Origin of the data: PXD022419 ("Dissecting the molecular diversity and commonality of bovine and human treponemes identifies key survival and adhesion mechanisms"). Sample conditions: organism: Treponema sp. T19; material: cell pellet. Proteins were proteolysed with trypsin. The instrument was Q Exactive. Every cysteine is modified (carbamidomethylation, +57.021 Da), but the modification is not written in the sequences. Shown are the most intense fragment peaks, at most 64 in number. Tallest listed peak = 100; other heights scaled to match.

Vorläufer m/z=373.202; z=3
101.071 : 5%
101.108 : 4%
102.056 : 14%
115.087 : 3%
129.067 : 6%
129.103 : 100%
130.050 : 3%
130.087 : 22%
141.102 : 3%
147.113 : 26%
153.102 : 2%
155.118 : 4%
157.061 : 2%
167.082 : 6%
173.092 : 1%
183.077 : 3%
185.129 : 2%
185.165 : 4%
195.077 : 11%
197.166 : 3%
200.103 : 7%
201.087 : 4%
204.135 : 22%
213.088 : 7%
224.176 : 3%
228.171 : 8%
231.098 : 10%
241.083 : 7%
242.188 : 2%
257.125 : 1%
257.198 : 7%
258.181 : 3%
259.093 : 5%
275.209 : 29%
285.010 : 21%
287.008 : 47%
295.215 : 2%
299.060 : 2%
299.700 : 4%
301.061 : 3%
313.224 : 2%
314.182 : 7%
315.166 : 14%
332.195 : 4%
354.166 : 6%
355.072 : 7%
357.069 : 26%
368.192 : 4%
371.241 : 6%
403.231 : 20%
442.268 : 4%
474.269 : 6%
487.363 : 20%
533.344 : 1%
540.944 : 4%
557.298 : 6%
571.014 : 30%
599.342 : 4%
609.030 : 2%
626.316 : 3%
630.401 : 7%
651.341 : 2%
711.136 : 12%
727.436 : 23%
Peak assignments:
147.113 → y1 +K
204.135 → y2 +G
332.195 → y3 +Q
403.231 → y4 +A
474.269 → y5 +A
242.188 → b2 +KL
313.224 → b3 +A
442.268 → b4 +E
557.298 → b5 +D
129.103 → y1-H2O
130.087 → y1-NH3
314.182 → y3-H2O
315.166 → y3-NH3
224.176 → b2-H2O
295.215 → b3-H2O
626.316 → b6-H2O
101.108 → a1
257.125 → internal-AQG
101.071 → immonium Q
102.056 → immonium E
ID: KLAEDSAAQGK - 99%
Modified residues: none
Share of listed intensity explained: 42%
Bond coverage: 9 of 10
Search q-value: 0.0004
Order not shown by the fragments: K1-L2